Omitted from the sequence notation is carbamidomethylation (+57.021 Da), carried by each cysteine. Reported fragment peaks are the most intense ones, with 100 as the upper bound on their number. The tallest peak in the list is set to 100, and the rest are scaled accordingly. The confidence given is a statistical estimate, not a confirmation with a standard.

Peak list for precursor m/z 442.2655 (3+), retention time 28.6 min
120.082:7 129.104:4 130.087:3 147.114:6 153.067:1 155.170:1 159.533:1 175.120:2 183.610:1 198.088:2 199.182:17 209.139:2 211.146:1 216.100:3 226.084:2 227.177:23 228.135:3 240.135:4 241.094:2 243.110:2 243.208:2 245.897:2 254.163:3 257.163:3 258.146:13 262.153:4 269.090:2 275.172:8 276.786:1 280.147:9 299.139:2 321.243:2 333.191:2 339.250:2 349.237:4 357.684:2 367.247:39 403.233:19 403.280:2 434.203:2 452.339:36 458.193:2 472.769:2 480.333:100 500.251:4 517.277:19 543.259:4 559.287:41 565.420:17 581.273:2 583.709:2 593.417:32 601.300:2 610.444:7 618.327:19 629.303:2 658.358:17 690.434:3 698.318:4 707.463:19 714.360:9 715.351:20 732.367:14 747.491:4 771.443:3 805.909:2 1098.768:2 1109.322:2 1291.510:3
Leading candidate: RPLLLNTNGAQK (0.99)
Chemical formula: C57H101N19O17; Precursor error: +9.3 ppm; Backbone bonds with an ion: 9 of 11; Protein: Heat shock factor protein 2 (HSF2, Q03933); Organism: Homo sapiens; Order not shown by the fragments: R1-P2, G9-A10
Peak identities: y1-H2O at 129.10 | y1-NH3 at 130.09 | y1 at 147.11 | b3-H2O^2 at 175.12 | internal NT-H2O at 198.09 | internal LL-CO at 199.18 | internal PL at 211.15 | internal NT at 216.10 | internal LL at 227.18 | internal LN at 228.14 | internal NGA at 243.11 | b2 at 254.16 | y2-H2O at 257.16 | y2-NH3 at 258.15 | y2 at 275.17 | a3 at 339.25 | b3-H2O at 349.24 | y7-H2O^2 at 357.68 | b3 at 367.25 | y4 at 403.23 | a4 at 452.34 | b4 at 480.33 | y5-NH3 at 500.25 | y5 at 517.28 | a5 at 565.42 | b5 at 593.42 | y6-NH3 at 601.30 | y6 at 618.33 | b6-NH3 at 690.43 | b6 at 707.46 | y7-H2O at 714.36 | y7 at 732.37

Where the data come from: Sample: Homo sapiens. Cleavage enzyme: trypsin. Ions fragmented via HCD.